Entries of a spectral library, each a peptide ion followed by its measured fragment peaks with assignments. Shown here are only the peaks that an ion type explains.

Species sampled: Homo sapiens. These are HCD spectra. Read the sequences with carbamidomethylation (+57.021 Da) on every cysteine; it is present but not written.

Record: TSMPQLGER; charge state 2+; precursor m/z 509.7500
161.092,86 a2
171.077,45 b2-H2O
175.119,70 y1
189.087,117 b2
198.124,34 internal PQ-CO
226.119,141 internal PQ
302.117,62 b3-H2O
339.203,25 internal PQL
341.680,69 y6-NH3^2
350.194,429 y6^2
361.184,133 y3
415.714,40 y7^2
457.240,21 y4-NH3
474.268,235 y4
584.315,11 y5-H2O
585.302,62 y5-NH3
602.327,170 y5
682.353,31 y6-NH3
699.380,1000 y6
830.420,107 y7
917.460,27 y8
Confidence: 90%

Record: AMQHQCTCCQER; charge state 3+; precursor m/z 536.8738
104.052,160 imm(M)
110.071,169 imm(H)
133.043,418 imm(C(cam))
175.089,857 a2
175.118,177 y1
203.084,193 b2
266.122,190 internal QH
304.162,191 y2
376.641,107 y5^2
394.185,101 internal QHQ
432.218,363 y3
468.201,84 b4
575.221,99 y4-NH3
592.249,1000 y4
596.263,169 b5
631.224,95 y9-NH3^2
639.740,530 y9^2
694.762,720 y10-H2O^2
703.771,146 y10^2
735.252,102 y5-NH3
752.276,895 y5
756.286,151 b6
760.781,106 y11-NH3^2
769.284,290 y11^2
853.328,300 y6
1013.356,378 y7
1124.397,103 y8-NH3
1141.410,448 y8
Confidence: 99%

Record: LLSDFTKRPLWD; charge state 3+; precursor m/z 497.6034
120.081,438 imm(F)
134.045,49 y1
159.091,233 imm(W)
173.128,54 internal LS-CO
175.071,56 internal SD-CO
183.149,65 internal PL-CO
199.180,787 a2
201.123,60 internal LS
203.066,110 internal SD
211.143,56 internal PL
221.128,52 internal FT-CO
227.175,145 b2
249.122,46 internal FT
298.139,46 internal LSD-H2O
316.149,74 internal LSD
320.123,171 y2
350.133,87 internal SDF
451.180,56 internal SDFT
458.255,83 y7^2
522.783,48 y8-H2O^2
530.258,140 y4
531.789,319 y8^2
589.303,147 y9^2
623.813,100 y10-H2O^2
632.818,1000 y10^2
680.354,87 y11-H2O^2
686.359,236 y5
689.360,565 y11^2
814.453,262 y6
915.501,360 y7
1062.574,120 y8
1177.594,77 y9
Confidence: 99%

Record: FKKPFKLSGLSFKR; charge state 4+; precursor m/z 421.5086
120.081,1000 imm(F)
173.129,53 internal LS-CO
175.119,234 y1
201.124,50 internal LS
217.134,121 y3-NH3^2
225.645,45 y3^2
240.135,38 internal LSG-H2O
245.129,101 internal PF
257.197,60 internal KK
258.143,33 internal LSG
259.145,45 b2-NH3
269.161,160 y4^2
276.171,192 b2
303.215,180 y2
325.704,41 y5^2
354.213,73 y6^2
373.224,134 internal KPF
397.730,260 y7^2
417.006,53 precursor-H2O^4
417.255,80 precursor-NH3^4
427.257,75 y11^3
427.590,82 y11^3 iso1
450.282,259 y3
454.272,164 y8^2
469.954,123 y12^3
486.310,97 internal PFKL
501.319,122 b4
512.654,56 y13^3
512.987,77 y13^3 iso1
517.314,45 b9^2
518.320,163 y9^2
520.292,36 y4-NH3
537.315,556 y4
591.853,85 y10^2
640.381,334 y11^2
650.398,55 y5
707.421,191 y6
776.440,41 y7-H2O
777.433,32 y7-NH3
794.453,377 y7
907.538,191 y8
1035.636,71 y9
Confidence: 99%

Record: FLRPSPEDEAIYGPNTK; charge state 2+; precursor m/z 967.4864
136.076,95 imm(Y)
147.113,94 y1
212.103,118 internal PN
230.149,69 y2-H2O
233.165,69 a2
248.161,280 y2
261.159,39 b2
269.126,62 internal GPN
313.150,97 internal PNT
345.176,76 y3-NH3
370.172,100 internal GPNT
417.261,386 b3
442.231,171 y4-NH3
459.257,535 y4
498.268,41 y5-H2O
499.249,134 y5-NH3
516.278,1000 y5
536.259,43 b9^2
601.343,92 b5
661.331,77 y6-H2O
662.316,106 y6-NH3
679.341,752 y6
792.422,126 y7
827.443,131 b7
828.891,80 y15-NH3^2
837.409,82 y15^2
863.459,39 y8
942.469,468 b8
958.477,371 precursor-H2O^2
958.977,619 precursor-NH3^2
992.503,299 y9
1071.504,192 b9
1107.528,66 y10
1114.554,94 a10
1142.546,390 b10
1227.637,461 a11
1255.634,776 b11
1333.622,42 y12
1390.702,334 a12
1418.692,982 b12
1475.714,769 b13
1517.706,286 y14
1686.821,157 b15
Confidence: 99%